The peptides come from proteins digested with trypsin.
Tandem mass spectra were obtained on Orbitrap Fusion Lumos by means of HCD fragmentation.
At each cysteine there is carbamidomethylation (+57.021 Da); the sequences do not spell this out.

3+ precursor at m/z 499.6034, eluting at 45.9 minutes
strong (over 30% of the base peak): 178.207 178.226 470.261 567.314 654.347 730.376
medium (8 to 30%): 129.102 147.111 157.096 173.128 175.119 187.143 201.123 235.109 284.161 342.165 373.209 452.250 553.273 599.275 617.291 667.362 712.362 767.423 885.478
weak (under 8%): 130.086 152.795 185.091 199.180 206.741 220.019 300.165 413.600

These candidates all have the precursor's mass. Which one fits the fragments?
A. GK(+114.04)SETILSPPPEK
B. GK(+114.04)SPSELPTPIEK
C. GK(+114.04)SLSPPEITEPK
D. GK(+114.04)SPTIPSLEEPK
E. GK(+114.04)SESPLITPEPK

Choose A, GK(+114.04)SETILSPPPEK. Matched b and y ions: 10 for A, 2 for B, 3 for C, 3 for D and 4 for E.

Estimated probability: 99%
Peak identities:
ion	m/z
y1-H2O	129.102
y1-NH3	130.086
y1	147.111
int. SP-CO	157.096
int. LS-CO	173.128
int. SP	185.091
int. LS	201.123
y5++	284.161
b2	300.165
y3	373.209
y4-H2O	452.250
y4	470.261
y5	567.314
b5-H2O	599.275
b5	617.291
y6	654.347
b6-H2O	712.362
b6	730.376
y7	767.423